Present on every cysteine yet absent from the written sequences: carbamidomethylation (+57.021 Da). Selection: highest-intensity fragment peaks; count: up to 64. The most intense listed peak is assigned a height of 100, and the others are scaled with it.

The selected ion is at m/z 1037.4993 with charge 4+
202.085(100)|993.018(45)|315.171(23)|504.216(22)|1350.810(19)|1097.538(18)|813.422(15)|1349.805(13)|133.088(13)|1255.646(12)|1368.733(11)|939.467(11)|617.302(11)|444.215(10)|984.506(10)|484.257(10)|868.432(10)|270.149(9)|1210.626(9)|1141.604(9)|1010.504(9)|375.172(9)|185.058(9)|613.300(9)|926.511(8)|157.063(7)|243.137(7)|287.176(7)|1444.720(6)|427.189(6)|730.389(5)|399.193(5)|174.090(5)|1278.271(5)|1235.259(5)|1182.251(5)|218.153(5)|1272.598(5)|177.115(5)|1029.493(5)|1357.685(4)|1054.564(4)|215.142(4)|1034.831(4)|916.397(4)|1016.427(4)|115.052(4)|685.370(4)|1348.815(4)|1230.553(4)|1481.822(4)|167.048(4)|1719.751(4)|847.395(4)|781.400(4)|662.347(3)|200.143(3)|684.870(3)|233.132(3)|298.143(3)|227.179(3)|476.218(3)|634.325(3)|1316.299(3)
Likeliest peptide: SNIECDTLIMDHESTSDTIPYNEILNSQISLEHEAK [0.90]
PTMs: only the fixed ones
Molecular formula: C174H276N46O67S2
Monoisotopic mass: 4145.9045 Da
Share of listed intensity explained: 66%
Backbone bonds with an ion: 14 of 35
Organism: Brochothrix thermosphacta
Fragment matches:
y2 +AK 218.15
y4 +HE 484.26
y5 +E 613.30
y7 +SL 813.42
y8 +I 926.51
y9 +Q 1054.56
y10 +S 1141.60
y11 +N 1255.65
y12 +L 1368.73
y12++ 684.87
y13 +I 1481.82
y17++ 993.02
y17+++ 662.35
y32+++ 1235.26
y33+++ +E 1278.27
b2 +SN 202.09
b3 +I 315.17
b4 +E 444.22
y2-H2O 200.14
y17-NH3++ 984.51
b2-NH3 185.06
b3-NH3 298.14
b4-NH3 427.19
b18-H2O++ 1016.43
a2 174.09
a3 287.18
internal TL 215.14
internal LI 227.18
internal IE 243.14
internal PYN 375.17
internal PYNE 504.22
internal PYNEI 617.30
internal PYNEIL 730.39
y12++ isotope 685.37
Likely co-fragmented peptide: ASLETESFLSAASFQETTR (2+, m/z 1038.02): y5 634.33, y6 781.40, y7 868.43, y8 939.47, y9 1010.50, y10 1097.54, y11 1210.63, y13 1444.72

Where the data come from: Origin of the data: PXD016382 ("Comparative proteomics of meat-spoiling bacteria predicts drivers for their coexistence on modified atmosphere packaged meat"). Enzyme used for proteolysis: trypsin. The spectra come from Q Exactive HF-X, and fragmentation was by HCD.